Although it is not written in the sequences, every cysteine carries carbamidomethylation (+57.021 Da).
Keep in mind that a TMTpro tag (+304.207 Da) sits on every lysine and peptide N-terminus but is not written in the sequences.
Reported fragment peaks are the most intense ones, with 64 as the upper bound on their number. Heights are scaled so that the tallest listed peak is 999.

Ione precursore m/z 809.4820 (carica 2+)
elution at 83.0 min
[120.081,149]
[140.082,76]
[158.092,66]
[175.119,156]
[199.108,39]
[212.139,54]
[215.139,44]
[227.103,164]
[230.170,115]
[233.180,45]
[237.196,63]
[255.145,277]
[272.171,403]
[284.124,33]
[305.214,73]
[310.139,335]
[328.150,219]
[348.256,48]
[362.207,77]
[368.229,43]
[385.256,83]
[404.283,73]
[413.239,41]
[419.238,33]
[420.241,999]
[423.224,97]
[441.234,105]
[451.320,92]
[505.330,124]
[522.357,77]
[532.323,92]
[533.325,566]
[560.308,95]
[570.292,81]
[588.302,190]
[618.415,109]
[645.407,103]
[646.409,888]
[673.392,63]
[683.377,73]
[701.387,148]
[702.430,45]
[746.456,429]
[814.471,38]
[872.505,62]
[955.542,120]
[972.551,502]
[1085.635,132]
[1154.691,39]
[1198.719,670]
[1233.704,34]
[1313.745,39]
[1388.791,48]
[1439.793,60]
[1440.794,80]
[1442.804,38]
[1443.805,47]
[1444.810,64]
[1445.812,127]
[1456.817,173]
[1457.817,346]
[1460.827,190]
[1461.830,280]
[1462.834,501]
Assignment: DIIPETLFIPR - 99%
Monoisotopic mass: 1616.9462 Da
Error: +2.0 ppm
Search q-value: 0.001
Observed mass: 1616.949 Da
Ion assignments:
b1 420.241
b3 646.409
y10 1198.719
b2 533.325
y8 972.551
y6 746.456
y2 272.171
int(PET-H2O) 310.139
y2-NH3 255.145
int(PET) 328.150
int(PETLF) 588.302
int(PE) 227.103
y1 175.119
F immonium 120.081
int(PETLFI) 701.387
y9 1085.635
a2 505.330
b6-H2O 955.542
a3 618.415
int(IPET) 441.234
y5 645.407
y4 532.323
y3 385.256
int(TLF) 362.207
intact tag 305.214
y1-NH3 158.092
b5 872.505
int(TL) 215.139
y3-NH3 368.229
int(PE-CO) 199.108
b8 1233.704

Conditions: In terms of species, the sample is from Rattus norvegicus. Recorded for this sample: material: whole brain. Digestion was done with trypsin. Measured on Orbitrap Fusion (HCD).